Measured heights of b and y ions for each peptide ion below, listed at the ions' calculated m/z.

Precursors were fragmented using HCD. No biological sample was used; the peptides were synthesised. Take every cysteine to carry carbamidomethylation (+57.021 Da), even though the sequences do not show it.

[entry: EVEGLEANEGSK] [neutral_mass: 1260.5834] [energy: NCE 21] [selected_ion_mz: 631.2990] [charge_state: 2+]
# Product m/z | intensity | assignment
147.113 | 48 | y1
229.118 | 316 | b2
234.145 | 39 | y2
291.166 | 101 | y3
358.161 | 126 | b3
367.669 | 14 | y7^2
415.182 | 62 | b4
420.209 | 69 | y4
424.211 | 31 | y8^2
452.722 | 39 | y9^2
517.243 | 424 | y10^2
528.266 | 143 | b5
534.252 | 211 | y5
566.778 | 47 | y11^2
605.289 | 583 | y6
657.309 | 75 | b6
728.346 | 28 | b7
734.332 | 999 | y7
842.389 | 15 | b8
847.416 | 164 | y8
904.437 | 508 | y9
971.432 | 17 | b9
1028.453 | 25 | b10
1033.480 | 441 | y10

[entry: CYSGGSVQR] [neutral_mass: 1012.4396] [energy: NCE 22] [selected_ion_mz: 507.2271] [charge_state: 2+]
# Product m/z | intensity | assignment
175.119 | 60 | y1
303.178 | 39 | y2
324.101 | 408 | b2
345.680 | 43 | y7^2
402.246 | 39 | y3
411.133 | 269 | b3
489.278 | 52 | y4
546.299 | 124 | y5
603.321 | 365 | y6
690.353 | 999 | y7
839.335 | 34 | b8
853.416 | 60 | y8

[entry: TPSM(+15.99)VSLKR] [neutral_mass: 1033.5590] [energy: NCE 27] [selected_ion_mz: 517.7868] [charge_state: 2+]
# Product m/z | intensity | assignment
175.119 | 220 | y1
199.108 | 222 | b2
286.140 | 54 | b3
303.214 | 43 | y2
375.221 | 36 | y6^2
416.298 | 45 | y3
418.737 | 396 | y7^2
433.175 | 92 | b4
467.263 | 999 | y8^2
503.330 | 233 | y4
532.244 | 54 | b5
602.398 | 225 | y5
749.434 | 121 | y6
836.466 | 390 | y7
860.455 | 43 | b8

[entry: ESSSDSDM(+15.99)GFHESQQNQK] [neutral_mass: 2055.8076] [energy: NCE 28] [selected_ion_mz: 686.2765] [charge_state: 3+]
# Product m/z | intensity | assignment
217.082 | 164 | b2
601.781 | 237 | y10^2
675.299 | 177 | y11^2
732.812 | 381 | y12^2
776.328 | 999 | y13^2
833.842 | 787 | y14^2
861.406 | 126 | y7
877.358 | 493 | y15^2
920.874 | 563 | y16^2

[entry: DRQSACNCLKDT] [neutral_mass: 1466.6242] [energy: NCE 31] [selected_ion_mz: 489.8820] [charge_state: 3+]
# Product m/z | intensity | assignment
120.066 | 419 | y1
200.601 | 37 | b3^2
235.092 | 59 | y2
272.135 | 91 | b2
363.187 | 382 | y3
400.194 | 173 | b3
476.271 | 201 | y4
487.226 | 598 | b4
496.687 | 71 | b8^2
558.263 | 999 | b5
636.302 | 207 | y5
674.790 | 73 | b11^2
718.294 | 246 | b6
750.345 | 129 | y6
832.337 | 160 | b7
910.376 | 76 | y7

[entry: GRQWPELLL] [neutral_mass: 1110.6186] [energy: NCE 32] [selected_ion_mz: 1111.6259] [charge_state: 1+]
# Product m/z | intensity | assignment
214.130 | 415 | b2
342.188 | 458 | b3
528.268 | 566 | b4
584.365 | 814 | y5
754.363 | 999 | b6
770.445 | 249 | y6
867.447 | 429 | b7
980.531 | 564 | b8

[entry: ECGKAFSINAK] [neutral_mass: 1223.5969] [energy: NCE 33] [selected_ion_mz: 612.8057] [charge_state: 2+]
# Product m/z | intensity | assignment
147.113 | 526 | y1
218.150 | 559 | y2
290.081 | 327 | b2
332.193 | 551 | y3
347.102 | 49 | b3
347.155 | 13 | b6^2
439.758 | 63 | y8^2
445.277 | 154 | y4
468.269 | 161 | y9^2
475.197 | 41 | b4
504.234 | 12 | b9^2
532.309 | 457 | y5
546.234 | 145 | b5
548.284 | 607 | y10^2
679.377 | 590 | y6
693.302 | 105 | b6
750.414 | 999 | y7
780.334 | 51 | b7
878.509 | 135 | y8
893.419 | 68 | b8
935.531 | 533 | y9
1007.461 | 53 | b9
1078.499 | 58 | b10
1095.562 | 17 | y10

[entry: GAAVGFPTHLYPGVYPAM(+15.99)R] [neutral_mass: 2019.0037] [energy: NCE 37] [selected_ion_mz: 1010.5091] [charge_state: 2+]
# Product m/z | intensity | assignment
129.066 | 236 | b2
175.119 | 401 | y1
200.103 | 999 | b3
299.171 | 151 | b4
356.193 | 293 | b5
490.244 | 296 | y4
503.261 | 166 | b6
660.332 | 53 | y11^2
759.382 | 126 | y13^2
809.397 | 65 | y7
838.421 | 441 | b9
906.450 | 918 | y8
951.505 | 370 | b10
1069.514 | 420 | y9
1114.568 | 347 | b11
1182.598 | 170 | y10
1268.642 | 38 | b13
1319.656 | 35 | y11
1367.711 | 112 | b14
1420.704 | 54 | y12
1517.757 | 170 | y13
1530.774 | 49 | b15

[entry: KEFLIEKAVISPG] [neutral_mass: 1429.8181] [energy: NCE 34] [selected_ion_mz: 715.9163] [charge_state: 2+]
# Product m/z | intensity | assignment
173.092 | 999 | y2
258.145 | 92 | b2
260.124 | 349 | y3
373.208 | 3 | y4
405.213 | 49 | b3
457.271 | 7 | y9^2
472.277 | 6 | y5
480.282 | 34 | b8^2
518.297 | 84 | b4
529.816 | 20 | b9^2
586.358 | 15 | b10^2
629.874 | 15 | b11^2
631.381 | 116 | b5
671.409 | 15 | y7
678.400 | 8 | b12^2
760.424 | 74 | b6
800.451 | 22 | y8
888.519 | 48 | b7
913.535 | 14 | y9
959.556 | 81 | b8
1026.619 | 6 | y10
1058.625 | 93 | b9
1171.708 | 72 | b10
1173.688 | 6 | y11
1258.741 | 72 | b11

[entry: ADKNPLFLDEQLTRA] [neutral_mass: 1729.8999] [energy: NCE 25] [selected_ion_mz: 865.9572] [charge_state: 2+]
# Product m/z | intensity | assignment
187.071 | 12 | b2
246.156 | 35 | y2
315.166 | 259 | b3
347.204 | 74 | y3
429.209 | 842 | b4
460.288 | 47 | y4
473.254 | 7 | y8^2
526.262 | 31 | b5
588.346 | 55 | y5
639.346 | 128 | b6
651.856 | 110 | y11^2
708.878 | 86 | y12^2
717.389 | 174 | y6
743.383 | 10 | b13^2
772.925 | 363 | y13^2
786.414 | 140 | b7
821.433 | 120 | b14^2
830.439 | 74 | y14^2
832.416 | 240 | y7
899.499 | 91 | b8
945.500 | 329 | y8
1014.525 | 86 | b9
1092.568 | 310 | y9
1143.568 | 24 | b10
1205.652 | 83 | y10
1271.627 | 19 | b11
1302.705 | 999 | y11
1384.711 | 18 | b12
1416.748 | 176 | y12
1485.758 | 9 | b13

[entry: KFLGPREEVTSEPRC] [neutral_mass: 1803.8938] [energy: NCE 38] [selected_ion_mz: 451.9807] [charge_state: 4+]
# Product m/z | intensity | assignment
179.048 | 145 | y1
195.131 | 6 | b3^2
216.605 | 111 | y3^2
272.168 | 136 | b5^2
276.171 | 42 | b2
335.150 | 93 | y2
350.219 | 8 | b6^2
389.255 | 33 | b3
414.740 | 26 | b7^2
432.202 | 999 | y3
446.276 | 11 | b4
479.261 | 181 | b8^2
528.795 | 44 | b9^2
561.245 | 58 | y4
579.319 | 10 | b10^2
648.277 | 188 | y5
749.325 | 24 | y6
957.515 | 77 | b8
1056.584 | 10 | b9